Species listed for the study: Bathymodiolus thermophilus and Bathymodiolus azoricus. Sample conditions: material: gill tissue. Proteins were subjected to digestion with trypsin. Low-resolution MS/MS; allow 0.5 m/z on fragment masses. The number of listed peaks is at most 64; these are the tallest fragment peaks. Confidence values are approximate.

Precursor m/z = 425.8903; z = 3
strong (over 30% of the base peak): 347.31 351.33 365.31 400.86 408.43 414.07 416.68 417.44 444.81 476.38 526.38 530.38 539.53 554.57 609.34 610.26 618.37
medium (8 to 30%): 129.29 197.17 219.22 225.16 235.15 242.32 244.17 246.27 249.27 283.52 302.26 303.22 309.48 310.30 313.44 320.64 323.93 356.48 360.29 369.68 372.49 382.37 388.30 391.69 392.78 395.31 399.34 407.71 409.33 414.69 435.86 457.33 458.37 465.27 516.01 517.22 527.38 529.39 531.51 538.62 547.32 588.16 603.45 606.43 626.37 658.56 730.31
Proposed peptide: VVTEASAAAETAR (0.99)
Elemental formula: C52H90N16O21 | Cleavages seen: 6 of 12 | Residues the ladder does not order: T3-A7, A12-R13
Fragment annotation: 246.27 = y2+ | 347.31 = y3+ | 476.38 = y4+ | 547.32 = y5+ | 618.37 = y6+ | 539.53 = y11++ | 658.56 = b7+ | 365.31 = b8++ | 400.86 = b9++ | 465.27 = b10++ | 516.01 = b11++ | 529.39 = y5-H2O+